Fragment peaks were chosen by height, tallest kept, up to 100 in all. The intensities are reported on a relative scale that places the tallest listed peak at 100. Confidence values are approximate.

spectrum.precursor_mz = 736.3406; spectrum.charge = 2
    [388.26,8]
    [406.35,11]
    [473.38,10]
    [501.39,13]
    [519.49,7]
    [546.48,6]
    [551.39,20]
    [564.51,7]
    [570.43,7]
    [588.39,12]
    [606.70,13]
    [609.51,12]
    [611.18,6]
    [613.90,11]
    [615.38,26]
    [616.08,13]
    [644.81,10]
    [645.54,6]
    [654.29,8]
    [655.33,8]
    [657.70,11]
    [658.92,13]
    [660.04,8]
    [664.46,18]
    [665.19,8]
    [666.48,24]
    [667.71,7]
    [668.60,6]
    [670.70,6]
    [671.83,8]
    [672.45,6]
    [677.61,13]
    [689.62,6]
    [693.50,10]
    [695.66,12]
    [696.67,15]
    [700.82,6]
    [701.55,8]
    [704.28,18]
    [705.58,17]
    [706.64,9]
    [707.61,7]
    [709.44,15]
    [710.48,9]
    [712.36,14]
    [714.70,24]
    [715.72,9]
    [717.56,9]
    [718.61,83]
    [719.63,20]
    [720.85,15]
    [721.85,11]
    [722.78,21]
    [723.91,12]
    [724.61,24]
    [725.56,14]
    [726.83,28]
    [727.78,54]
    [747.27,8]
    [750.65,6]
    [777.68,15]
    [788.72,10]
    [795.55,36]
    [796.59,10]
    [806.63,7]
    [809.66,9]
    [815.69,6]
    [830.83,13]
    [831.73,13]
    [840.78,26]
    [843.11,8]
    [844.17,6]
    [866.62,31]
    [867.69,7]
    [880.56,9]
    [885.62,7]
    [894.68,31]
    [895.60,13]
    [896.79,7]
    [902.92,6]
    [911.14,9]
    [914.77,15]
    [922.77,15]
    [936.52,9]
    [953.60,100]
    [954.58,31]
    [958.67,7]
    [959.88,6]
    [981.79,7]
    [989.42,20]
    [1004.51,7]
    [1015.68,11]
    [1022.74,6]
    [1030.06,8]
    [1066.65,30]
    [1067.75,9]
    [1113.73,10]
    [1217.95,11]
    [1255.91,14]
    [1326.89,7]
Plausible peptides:
  ELYISAEDTM[+15.9949]QR, probability 99%
Modifications: oxidation on M10
Theoretical neutral mass: 1470.6661 Da
Intensity explained: 31%
Cleavages seen: 7 of 11
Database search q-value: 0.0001
Measured neutral mass: 1470.667 Da
Residues whose order the peaks leave open: E1-Y3, M10-R12
Assignments: 551.39: y4, 666.48: y5, 795.55: y6, 866.62: y7, 953.60: y8, 1066.65: y9, 406.35: b3, 519.49: b4, 677.61: b6, 806.63: b7, 1022.74: b9, 936.52: y8-17, 388.26: b3-18, 501.39: b4-18, 588.39: b5-18, 727.78: prec-18^2, 796.59: y6 isotope, 867.69: y7 isotope, 954.58: y8 isotope, 1067.75: y9 isotope

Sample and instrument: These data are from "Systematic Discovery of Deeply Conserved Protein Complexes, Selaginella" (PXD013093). Organism of origin: Selaginella moellendorffii. Sample conditions: run type: fraction series; material: green tissue; extract: native protein extract, size exclusion chromatography; fraction: SEC fraction 26. Proteins were subjected to digestion with trypsin. The instrument used was Orbitrap Fusion Lumos. Fragment masses are of low resolution, good to about 0.5 m/z.